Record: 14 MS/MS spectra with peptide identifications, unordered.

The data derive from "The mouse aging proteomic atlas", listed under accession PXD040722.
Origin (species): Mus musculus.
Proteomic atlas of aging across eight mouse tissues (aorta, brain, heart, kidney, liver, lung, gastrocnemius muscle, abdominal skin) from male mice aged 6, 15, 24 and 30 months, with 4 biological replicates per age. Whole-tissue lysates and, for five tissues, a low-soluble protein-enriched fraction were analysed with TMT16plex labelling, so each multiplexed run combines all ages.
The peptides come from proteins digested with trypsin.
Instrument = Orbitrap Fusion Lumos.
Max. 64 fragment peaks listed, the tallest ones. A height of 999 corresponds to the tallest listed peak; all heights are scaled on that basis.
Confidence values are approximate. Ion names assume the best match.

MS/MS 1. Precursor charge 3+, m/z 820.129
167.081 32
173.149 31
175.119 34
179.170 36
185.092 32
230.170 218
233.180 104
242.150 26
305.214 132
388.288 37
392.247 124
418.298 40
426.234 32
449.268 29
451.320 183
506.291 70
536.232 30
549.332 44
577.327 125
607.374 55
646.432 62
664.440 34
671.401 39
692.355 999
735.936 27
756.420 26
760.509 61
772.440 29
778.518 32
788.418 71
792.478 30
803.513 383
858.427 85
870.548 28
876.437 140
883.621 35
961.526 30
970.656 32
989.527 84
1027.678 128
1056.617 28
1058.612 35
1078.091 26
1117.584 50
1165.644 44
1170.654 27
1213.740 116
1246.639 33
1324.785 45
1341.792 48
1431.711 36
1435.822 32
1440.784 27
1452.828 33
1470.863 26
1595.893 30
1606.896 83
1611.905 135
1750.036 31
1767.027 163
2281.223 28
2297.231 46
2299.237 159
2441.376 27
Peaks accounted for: 451.320 y1, 883.621 y2, 970.656 y3, 1027.678 y4, 1213.740 y6, 607.374 y6²⁺, 1341.792 y7, 671.401 y7²⁺, 1767.027 y11, 392.247 b1, 449.268 b2, 506.291 b3, 577.327 b4, 692.355 b5, 876.437 b7, 989.527 b8, 1117.584 b9, 1431.711 b12, 1452.828 y8-NH3, 858.427 b7-H2O, 549.332 a4, 961.526 a8, 167.081 internal PS-H2O, 185.092 internal PS, 242.150 internal LQ, 426.234 internal PSLQ, 305.214 cleaved tag
Rank 1: (+304.21)-SGGADPSLQQGEGSK(+304.21)K(+304.21) (almost certain)
Molecular formula: C86[13C]21H179N23[15N]6O35 | Cleavages seen: 13 of 15 | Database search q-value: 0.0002 | Order not shown by the fragments: P6-S7, G11-E12

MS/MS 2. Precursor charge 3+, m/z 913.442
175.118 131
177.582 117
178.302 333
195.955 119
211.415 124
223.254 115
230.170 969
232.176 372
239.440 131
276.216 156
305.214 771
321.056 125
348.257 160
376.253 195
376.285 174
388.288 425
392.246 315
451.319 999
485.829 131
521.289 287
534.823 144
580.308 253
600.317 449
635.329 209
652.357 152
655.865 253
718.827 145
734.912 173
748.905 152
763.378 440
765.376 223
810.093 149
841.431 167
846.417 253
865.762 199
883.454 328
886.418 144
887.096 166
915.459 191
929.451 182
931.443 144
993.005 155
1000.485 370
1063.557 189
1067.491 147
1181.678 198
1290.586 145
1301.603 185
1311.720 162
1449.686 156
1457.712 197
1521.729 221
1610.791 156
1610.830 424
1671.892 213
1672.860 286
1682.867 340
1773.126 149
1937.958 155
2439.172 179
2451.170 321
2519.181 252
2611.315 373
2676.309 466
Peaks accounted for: 451.319 y1, 600.317 y2, 763.378 y3, 392.246 b1, 521.289 b2, 635.329 b3, 1181.678 b5, 655.865 b6²⁺, 1610.830 b9, 841.431 b10²⁺, 846.417 y4-CH4SO, 305.214 cleaved tag
Rank 1: [+304.2071]-SENK[+304.2071]NEGQDAM[+15.9949]M[+15.9949]YC[+45.9877]K[+304.2071] (highly likely)
Protein's organism: Mus musculus

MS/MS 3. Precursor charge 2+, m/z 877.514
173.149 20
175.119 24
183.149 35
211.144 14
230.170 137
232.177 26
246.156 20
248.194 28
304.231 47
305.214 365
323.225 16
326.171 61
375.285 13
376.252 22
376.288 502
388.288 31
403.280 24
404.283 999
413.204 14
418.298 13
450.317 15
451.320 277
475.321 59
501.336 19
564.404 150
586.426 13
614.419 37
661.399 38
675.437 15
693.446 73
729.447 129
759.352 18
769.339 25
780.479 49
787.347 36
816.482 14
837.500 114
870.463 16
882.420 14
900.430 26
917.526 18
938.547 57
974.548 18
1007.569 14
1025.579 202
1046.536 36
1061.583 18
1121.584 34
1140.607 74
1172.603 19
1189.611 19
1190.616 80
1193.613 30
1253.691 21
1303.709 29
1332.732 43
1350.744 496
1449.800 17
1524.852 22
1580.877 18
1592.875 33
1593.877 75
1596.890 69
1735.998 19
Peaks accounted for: 451.320 y1, 564.404 y2, 693.446 y3, 780.479 y4, 837.500 y5, 938.547 y6, 1025.579 y7, 1140.607 y8, 1253.691 y9, 1350.744 y10, 404.283 b1, 501.336 b2, 614.419 b3, 729.447 b4, 816.482 b5, 917.526 b6, 974.548 b7, 1061.583 b8, 1190.616 b9, 1303.709 b10, 675.437 y3-H2O, 1007.569 y7-H2O, 1332.732 y10-H2O, 1172.603 b9-H2O, 376.288 a1, 586.426 a3, 183.149 internal PL-CO, 211.144 internal PL, 326.171 internal PLD, 413.204 internal PLDS, 305.214 cleaved tag
Rank 1: (+304.21)-VPLDSTGSELK(+304.21) (almost certain)
Molecular formula: C65[13C]14H134N14[15N]4O25 | Cleavages seen: 10 of 10 | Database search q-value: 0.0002 | Protein's organism: Mus musculus | Order not shown by the fragments: none

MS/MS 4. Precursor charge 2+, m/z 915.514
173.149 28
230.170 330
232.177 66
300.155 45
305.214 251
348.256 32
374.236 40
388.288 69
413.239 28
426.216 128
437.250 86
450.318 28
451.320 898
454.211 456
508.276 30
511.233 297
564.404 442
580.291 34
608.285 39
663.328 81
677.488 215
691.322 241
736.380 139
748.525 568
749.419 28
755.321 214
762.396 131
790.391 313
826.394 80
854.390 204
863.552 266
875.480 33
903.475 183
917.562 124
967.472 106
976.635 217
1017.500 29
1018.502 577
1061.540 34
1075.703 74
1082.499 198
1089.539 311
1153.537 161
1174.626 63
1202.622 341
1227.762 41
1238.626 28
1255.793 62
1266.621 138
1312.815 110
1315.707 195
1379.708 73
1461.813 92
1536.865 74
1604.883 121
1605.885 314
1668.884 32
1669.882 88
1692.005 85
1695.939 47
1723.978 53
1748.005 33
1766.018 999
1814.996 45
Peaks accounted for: 451.320 y1, 564.404 y2, 677.488 y3, 748.525 y4, 863.552 y5, 976.635 y6, 1075.703 y7, 454.211 b1, 511.233 b2, 608.285 b3, 755.321 b4, 854.390 b5, 967.472 b6, 1082.499 b7, 1153.537 b8, 1266.621 b9, 1379.708 b10, 1255.793 y9-CH4SO, 1312.815 y10-CH4SO, 691.322 b4-CH4SO, 790.391 b5-CH4SO, 903.475 b6-CH4SO, 1018.502 b7-CH4SO, 1089.539 b8-CH4SO, 1202.622 b9-CH4SO, 1315.707 b10-CH4SO, 426.216 a1, 580.291 a3, 826.394 a5, 1238.626 a9, 300.155 internal LDA, 413.239 internal LDAL, 305.214 cleaved tag
Rank 1: [+304.2071]-C[+45.9877]GPM[+15.9949]VLDALIK[+304.2071] (highly likely)
Protein's organism: Mus musculus

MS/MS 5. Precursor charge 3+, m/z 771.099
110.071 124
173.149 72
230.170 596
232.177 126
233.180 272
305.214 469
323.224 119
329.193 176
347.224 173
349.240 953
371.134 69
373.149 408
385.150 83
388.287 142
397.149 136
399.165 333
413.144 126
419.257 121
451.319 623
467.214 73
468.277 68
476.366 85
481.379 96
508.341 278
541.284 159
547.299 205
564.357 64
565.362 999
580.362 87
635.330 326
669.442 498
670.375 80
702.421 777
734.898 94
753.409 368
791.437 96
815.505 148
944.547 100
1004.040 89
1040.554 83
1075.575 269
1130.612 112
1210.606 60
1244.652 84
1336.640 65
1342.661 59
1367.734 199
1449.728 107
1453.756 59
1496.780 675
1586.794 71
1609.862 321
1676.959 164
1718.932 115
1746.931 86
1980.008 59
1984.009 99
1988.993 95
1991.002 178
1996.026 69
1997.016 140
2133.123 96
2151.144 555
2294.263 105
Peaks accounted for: 451.319 y1, 508.341 y2, 565.362 y3, 702.421 y4, 815.505 y5, 944.547 y6, 1130.612 y8, 1244.652 y9, 1676.959 y10, 419.257 b1, 635.330 b3, 1367.734 b7, 1496.780 b8, 1609.862 b9, 1746.931 b10, 1718.932 a10, 110.071 imm(H), 305.214 cleaved tag
Rank 1: (+304.21)-NTDK(+304.21)NGEELHGGK(+304.21) (almost certain)
Molecular formula: C80[13C]21H166N22[15N]6O32 | Cleavages seen: 10 of 12 | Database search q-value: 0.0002 | Protein's organism: Mus musculus | Order not shown by the fragments: T2-D3, G6-E7

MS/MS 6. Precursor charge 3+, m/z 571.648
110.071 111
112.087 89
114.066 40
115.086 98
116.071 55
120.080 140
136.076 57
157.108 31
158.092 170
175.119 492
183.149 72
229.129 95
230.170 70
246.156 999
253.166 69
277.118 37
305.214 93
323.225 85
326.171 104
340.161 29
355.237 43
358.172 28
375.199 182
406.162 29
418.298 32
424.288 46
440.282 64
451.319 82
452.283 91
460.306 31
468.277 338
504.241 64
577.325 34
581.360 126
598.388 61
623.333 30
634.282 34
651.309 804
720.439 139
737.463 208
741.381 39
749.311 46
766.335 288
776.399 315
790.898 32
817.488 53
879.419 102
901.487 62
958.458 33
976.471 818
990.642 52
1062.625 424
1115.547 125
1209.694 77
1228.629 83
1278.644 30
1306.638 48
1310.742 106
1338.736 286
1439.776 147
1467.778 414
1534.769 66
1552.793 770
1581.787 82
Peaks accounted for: 175.119 y1, 246.156 y2, 375.199 y3, 504.241 y4, 651.309 y5, 766.335 y6, 879.419 y7, 976.471 y8, 623.333 y10²⁺, 468.277 b1, 581.360 b2, 737.463 b3, 1062.625 b6, 1209.694 b7, 1338.736 b8, 1467.778 b9, 157.108 y1-H2O, 158.092 y1-NH3, 229.129 y2-NH3, 358.172 y3-NH3, 634.282 y5-NH3, 749.311 y6-NH3, 958.458 y8-H2O, 1115.547 y9-NH3, 1228.629 y10-NH3, 720.439 b3-NH3, 817.488 b4-NH3, 440.282 a1, 1310.742 a8, 1439.776 a9, 277.118 internal FE, 326.171 internal PLD, 406.162 internal FEE, 112.087 imm(R-NH3), 120.080 imm(F), 136.076 imm(Y), 305.214 cleaved tag
Rank 1: (+304.21)-YLRPLDFEEAR (almost certain)
Molecular formula: C72[13C]7H122N18[15N]2O22 | Cleavages seen: 10 of 10 | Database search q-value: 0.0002 | Protein's organism: Mus musculus | Order not shown by the fragments: none

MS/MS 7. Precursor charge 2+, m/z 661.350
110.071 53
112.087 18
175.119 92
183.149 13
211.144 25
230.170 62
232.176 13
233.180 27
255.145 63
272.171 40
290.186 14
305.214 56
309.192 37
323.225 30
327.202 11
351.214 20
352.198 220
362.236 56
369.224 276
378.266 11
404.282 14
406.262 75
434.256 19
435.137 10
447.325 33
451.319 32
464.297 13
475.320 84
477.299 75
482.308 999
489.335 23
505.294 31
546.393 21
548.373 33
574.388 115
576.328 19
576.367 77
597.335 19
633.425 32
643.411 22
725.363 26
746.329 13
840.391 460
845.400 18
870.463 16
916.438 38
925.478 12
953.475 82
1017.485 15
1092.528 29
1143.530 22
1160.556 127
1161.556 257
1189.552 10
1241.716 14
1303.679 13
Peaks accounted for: 175.119 y1, 272.171 y2, 369.224 y3, 482.308 y4, 597.335 y5, 746.329 y6, 845.400 y7, 916.438 y8, 406.262 b1, 477.299 b2, 576.367 b3, 725.363 b4, 840.391 b5, 953.475 b6, 255.145 y2-NH3, 351.214 y3-H2O, 352.198 y3-NH3, 464.297 y4-H2O, 378.266 a1, 548.373 a3, 925.478 a6, 183.149 internal IP-CO, 211.144 internal IP, 435.137 internal AVC[+45.9877]D, 112.087 imm(R-NH3), 305.214 cleaved tag
Rank 1: [+304.2071]-TAVC[+45.9877]DIPPR (highly likely)

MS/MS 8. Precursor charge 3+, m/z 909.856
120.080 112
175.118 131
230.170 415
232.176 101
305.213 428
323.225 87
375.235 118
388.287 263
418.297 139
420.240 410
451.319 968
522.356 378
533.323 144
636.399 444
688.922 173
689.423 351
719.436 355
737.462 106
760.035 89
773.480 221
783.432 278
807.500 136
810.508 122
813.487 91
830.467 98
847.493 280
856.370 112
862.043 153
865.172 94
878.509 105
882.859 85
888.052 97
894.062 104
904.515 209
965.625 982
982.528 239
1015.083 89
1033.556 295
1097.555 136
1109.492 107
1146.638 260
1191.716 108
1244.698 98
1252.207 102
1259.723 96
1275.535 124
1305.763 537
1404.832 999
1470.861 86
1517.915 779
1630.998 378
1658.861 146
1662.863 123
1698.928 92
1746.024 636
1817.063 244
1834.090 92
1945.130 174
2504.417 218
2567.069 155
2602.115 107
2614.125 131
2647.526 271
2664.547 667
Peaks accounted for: 451.319 y1, 522.356 y2, 636.399 y3, 783.432 y4, 982.528 y6, 1097.555 y7, 420.240 b1, 533.323 b2, 965.625 b3, 1191.716 b5, 1305.763 b6, 1404.832 b7, 1517.915 b8, 1630.998 b9, 1746.024 b10, 1817.063 b11, 1945.130 b12, 719.436 y4-CH4SO, 847.493 y5-CH4SO, 1033.556 y7-CH4SO, 1146.638 y8-CH4SO, 1259.723 y9-CH4SO, 1698.928 y13-CH4SO, 305.213 cleaved tag
Rank 1: (+304.21)-DLK(+304.21)PENVLLDAQM(+15.99)NAK(+304.21) (almost certain)
Molecular formula: C101[13C]21H206N24[15N]6O36S | Cleavages seen: 14 of 15 | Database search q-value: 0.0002 | Protein's organism: Mus musculus | Order not shown by the fragments: P4-E5

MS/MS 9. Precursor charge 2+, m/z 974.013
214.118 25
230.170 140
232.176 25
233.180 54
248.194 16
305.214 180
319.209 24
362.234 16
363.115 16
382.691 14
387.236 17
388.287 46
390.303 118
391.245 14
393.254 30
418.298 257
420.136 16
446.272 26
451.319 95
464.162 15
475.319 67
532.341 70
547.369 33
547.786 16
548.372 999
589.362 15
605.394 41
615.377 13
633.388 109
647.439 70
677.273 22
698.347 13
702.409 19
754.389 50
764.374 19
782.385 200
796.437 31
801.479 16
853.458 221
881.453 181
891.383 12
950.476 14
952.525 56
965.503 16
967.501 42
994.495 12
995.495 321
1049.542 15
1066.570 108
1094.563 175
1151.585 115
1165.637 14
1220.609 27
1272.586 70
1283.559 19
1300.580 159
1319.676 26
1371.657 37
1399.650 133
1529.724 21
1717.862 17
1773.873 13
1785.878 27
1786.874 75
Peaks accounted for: 451.319 y1, 548.372 y2, 647.439 y3, 796.437 y4, 853.458 y5, 952.525 y6, 1066.570 y7, 1165.637 y8, 1529.724 y12, 418.298 b1, 475.319 b2, 532.341 b3, 633.388 b4, 782.385 b5, 881.453 b6, 995.495 b7, 1094.563 b8, 1151.585 b9, 1300.580 b10, 1399.650 b11, 1049.542 y7-NH3, 615.377 b4-H2O, 764.374 b5-H2O, 1283.559 b10-NH3, 390.303 a1, 605.394 a4, 754.389 a5, 967.501 a7, 1272.586 a10, 1371.657 a11, 965.503 precursor-NH3²⁺, 214.118 internal VN, 363.115 internal C[+45.9877]VN, 420.136 internal NVGC[+45.9877], 464.162 internal TC[+45.9877]VN, 305.214 cleaved tag
Rank 1: [+304.2071]-LGGTC[+45.9877]VNVGC[+45.9877]VPK[+304.2071] (highly likely)
Protein's organism: Mus musculus

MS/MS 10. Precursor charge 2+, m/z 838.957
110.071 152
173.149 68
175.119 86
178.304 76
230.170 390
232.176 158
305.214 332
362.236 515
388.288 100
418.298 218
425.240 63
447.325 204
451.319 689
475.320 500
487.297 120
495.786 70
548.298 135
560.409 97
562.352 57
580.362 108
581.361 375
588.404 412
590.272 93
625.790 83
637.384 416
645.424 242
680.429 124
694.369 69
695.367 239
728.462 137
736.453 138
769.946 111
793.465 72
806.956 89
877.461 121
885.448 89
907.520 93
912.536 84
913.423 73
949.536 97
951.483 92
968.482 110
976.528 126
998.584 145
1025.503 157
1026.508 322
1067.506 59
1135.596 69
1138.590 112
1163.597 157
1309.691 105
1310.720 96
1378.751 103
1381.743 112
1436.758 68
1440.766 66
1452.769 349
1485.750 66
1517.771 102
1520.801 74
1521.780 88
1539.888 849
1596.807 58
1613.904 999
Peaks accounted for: 451.319 y1, 580.362 y2, 637.384 y3, 736.453 y4, 885.448 y5, 362.236 b1, 475.320 b2, 588.404 b3, 645.424 b4, 562.352 y2-H2O, 968.482 y6-CH4SO, 1025.503 y7-CH4SO, 1138.590 y8-CH4SO, 728.462 b5-CH4SO, 877.461 b6-CH4SO, 976.528 b7-CH4SO, 447.325 a2, 560.409 a3, 806.956 precursor-CH4SO²⁺, 305.214 cleaved tag
Rank 1: [+304.2071]-GLLGM[+15.9949]C[+45.9877]VGEK[+304.2071] (highly likely)
Protein's organism: Mus musculus

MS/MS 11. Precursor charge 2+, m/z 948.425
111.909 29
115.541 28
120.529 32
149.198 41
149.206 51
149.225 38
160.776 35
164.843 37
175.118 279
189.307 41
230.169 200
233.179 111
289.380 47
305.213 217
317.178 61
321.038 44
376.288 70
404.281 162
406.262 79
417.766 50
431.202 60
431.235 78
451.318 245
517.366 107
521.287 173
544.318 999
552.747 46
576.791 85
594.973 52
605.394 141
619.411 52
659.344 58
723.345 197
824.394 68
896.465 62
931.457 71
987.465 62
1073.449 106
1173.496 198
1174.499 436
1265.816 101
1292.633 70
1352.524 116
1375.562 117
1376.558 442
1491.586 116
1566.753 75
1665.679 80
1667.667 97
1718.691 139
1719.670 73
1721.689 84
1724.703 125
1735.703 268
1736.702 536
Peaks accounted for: 175.118 y1, 431.235 y4, 544.318 y5, 659.344 y6, 1173.496 y10, 1375.562 y12, 406.262 b1, 521.287 b2, 723.345 b4, 824.394 b5, 987.465 b6, 1352.524 b9, 305.213 cleaved tag
Rank 1: [+304.2071]-TDSDTYTC[+45.9877]DIGQAR (highly likely)
Protein's organism: Mus musculus

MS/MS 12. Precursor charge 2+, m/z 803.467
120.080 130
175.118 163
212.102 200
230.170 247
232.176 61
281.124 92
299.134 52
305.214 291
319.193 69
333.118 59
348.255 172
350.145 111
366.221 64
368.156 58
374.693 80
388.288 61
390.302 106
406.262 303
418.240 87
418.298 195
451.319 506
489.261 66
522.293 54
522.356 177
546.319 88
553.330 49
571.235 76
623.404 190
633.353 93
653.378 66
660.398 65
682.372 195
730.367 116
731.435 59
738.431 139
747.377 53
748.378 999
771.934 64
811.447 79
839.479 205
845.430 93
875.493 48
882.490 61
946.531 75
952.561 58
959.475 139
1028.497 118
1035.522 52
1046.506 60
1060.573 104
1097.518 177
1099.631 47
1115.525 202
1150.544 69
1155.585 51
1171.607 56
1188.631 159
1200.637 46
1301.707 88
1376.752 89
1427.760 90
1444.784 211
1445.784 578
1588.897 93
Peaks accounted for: 175.118 y1, 875.493 y9, 946.531 y10, 1060.573 y11, 1188.631 y12, 418.298 b1, 660.398 b3, 731.435 b4, 1171.607 y12-NH3, 390.302 a1, 305.214 cleaved tag
Rank 1: (+304.21)-LQNAASATALVSR (highly likely)
Molecular formula: C62[13C]7H121N19[15N]2O22 | Cleavages seen: 5 of 12 | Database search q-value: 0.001 | Protein's organism: Mus musculus | Order not shown by the fragments: A5-S12

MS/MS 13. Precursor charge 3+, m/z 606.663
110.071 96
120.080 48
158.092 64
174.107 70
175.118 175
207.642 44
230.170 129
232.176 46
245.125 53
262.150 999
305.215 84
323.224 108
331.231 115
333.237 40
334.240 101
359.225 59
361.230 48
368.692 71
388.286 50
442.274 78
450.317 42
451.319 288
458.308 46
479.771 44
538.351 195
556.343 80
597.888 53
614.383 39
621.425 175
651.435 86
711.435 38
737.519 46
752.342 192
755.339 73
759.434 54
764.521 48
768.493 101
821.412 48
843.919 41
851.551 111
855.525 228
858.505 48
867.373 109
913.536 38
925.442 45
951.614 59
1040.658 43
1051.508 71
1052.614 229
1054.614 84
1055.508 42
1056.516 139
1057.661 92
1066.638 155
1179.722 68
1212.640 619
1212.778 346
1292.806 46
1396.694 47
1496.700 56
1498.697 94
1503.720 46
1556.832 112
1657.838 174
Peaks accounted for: 175.118 y1, 262.150 y2, 752.342 y6, 867.373 y7, 737.519 b1, 951.614 b3, 1066.638 b4, 1179.722 b5, 1292.806 b6, 1556.832 b8, 158.092 y1-NH3, 245.125 y2-NH3, 305.215 cleaved tag
Rank 1: [+304.2071]-K[+304.2071]VDDIIC[+45.9877]DSR (highly likely)
Protein's organism: Mus musculus

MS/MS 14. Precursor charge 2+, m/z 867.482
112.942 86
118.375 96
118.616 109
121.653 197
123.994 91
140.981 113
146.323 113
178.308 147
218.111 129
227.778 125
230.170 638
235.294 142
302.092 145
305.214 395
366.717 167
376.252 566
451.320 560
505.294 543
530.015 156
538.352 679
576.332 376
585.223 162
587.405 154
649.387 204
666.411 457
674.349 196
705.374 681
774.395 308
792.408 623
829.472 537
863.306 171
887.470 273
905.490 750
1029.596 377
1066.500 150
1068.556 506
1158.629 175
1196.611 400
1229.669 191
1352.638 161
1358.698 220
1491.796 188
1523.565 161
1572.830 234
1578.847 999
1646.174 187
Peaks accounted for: 451.320 y1, 538.352 y2, 666.411 y3, 829.472 y4, 1029.596 y6, 1158.629 y7, 1229.669 y8, 376.252 b1, 505.294 b2, 576.332 b3, 705.374 b4, 792.408 b5, 905.490 b6, 1068.556 b7, 1196.611 b8, 649.387 y3-NH3, 774.395 b5-H2O, 305.214 cleaved tag
Rank 1: (+304.21)-AEAESLYQSK(+304.21) (almost certain)
Molecular formula: C64[13C]14H126N14[15N]4O25 | Cleavages seen: 9 of 9 | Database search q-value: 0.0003 | Protein's organism: Homo sapiens | Order not shown by the fragments: none